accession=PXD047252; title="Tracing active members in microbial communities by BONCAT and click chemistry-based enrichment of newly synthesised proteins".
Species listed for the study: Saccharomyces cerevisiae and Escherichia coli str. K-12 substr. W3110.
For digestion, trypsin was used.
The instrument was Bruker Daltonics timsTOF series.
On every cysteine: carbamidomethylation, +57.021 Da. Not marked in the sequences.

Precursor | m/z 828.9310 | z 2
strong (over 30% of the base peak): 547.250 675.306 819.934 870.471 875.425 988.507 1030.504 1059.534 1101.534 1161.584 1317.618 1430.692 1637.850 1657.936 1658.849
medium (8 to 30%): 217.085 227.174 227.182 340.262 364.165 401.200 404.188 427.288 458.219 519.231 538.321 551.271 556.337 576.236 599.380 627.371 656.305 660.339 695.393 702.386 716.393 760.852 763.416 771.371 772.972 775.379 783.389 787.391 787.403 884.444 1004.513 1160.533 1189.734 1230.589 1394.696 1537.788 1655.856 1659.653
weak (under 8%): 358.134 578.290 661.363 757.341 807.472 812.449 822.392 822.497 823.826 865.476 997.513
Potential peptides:
#1 LLLSEACPLILDYH - 99%
Mods: only the fixed ones; Calculated mass: 1655.8593 Da; Precursor error: -7.1 ppm; Share of listed intensity explained: 44%; Bond coverage: 9 of 13; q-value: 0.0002; Species: Escherichia coli; Residues whose order the peaks leave open: L11-H14
Matched peaks: 227.174 [b2], 340.262 [b3], 401.200 [int(LSEA)], 427.288 [b4], 538.321 [b5-H2O], 547.250 [y4], 551.271 [y9++], 556.337 [b5], 599.380 [a6], 627.371 [b6], 660.339 [y5], 787.403 [b7], 819.934 [prec-H2O++], 870.471 [y7], 884.444 [b8], 1030.504 [y8], 1101.534 [y9], 1230.589 [y10], 1317.618 [y11], 1430.692 [y12]